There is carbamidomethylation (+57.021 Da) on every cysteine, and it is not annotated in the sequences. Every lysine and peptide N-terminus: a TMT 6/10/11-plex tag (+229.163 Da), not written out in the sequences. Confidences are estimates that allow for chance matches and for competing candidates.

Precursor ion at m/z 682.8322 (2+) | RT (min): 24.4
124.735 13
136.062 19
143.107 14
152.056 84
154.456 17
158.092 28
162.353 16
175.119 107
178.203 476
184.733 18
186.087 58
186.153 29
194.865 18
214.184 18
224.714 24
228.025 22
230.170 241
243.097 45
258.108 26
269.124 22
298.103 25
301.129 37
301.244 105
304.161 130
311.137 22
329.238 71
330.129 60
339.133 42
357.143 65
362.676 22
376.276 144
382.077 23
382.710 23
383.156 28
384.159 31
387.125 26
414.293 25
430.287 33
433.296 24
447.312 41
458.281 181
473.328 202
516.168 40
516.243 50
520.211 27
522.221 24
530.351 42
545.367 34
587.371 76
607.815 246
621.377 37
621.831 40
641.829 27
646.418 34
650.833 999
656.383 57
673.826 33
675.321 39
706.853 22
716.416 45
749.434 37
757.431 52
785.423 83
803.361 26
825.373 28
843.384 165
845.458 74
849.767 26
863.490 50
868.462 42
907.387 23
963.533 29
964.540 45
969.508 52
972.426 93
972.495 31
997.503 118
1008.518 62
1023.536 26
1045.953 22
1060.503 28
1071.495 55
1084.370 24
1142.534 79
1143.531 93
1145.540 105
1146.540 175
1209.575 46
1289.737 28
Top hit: VEPTEM(+15.99)EER - 75% / none of these - 25%
Measured neutral mass: 1363.650 Da
Explained peaks: 175.119: y1 | 304.161: y2 | 907.387: y7 | 329.238: b1 | 458.281: b2 | 656.383: b4 | 785.423: b5 | 158.092: y1-17 | 516.243: y4-64 | 843.384: y7-64 | 972.426: y8-64 | 868.462: b6-64 | 997.503: b7-64 | 301.244: a1 | 430.287: a2 | 757.431: a5 | 650.833: parent-64^2 | 673.826: parent-18^2 | 230.170: tag ion

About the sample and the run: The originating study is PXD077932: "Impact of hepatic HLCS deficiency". The sample comes from Mus musculus. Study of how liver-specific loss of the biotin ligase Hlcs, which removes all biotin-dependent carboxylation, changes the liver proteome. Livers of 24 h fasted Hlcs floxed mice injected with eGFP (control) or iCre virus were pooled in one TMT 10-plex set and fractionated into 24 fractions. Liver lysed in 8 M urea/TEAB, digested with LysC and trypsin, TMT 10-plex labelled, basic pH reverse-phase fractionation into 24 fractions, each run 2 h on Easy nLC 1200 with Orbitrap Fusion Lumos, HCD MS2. Sample details: run type: fraction series; material: liver; genotype: Hlcs floxed; time: 24 h fasted; tmt mix: eGFP-injected control and iCre-injected Hlcs liver knockout; fraction: 19. enzyme=trypsin. The instrument was Orbitrap Fusion Lumos, and the fragmentation method was HCD.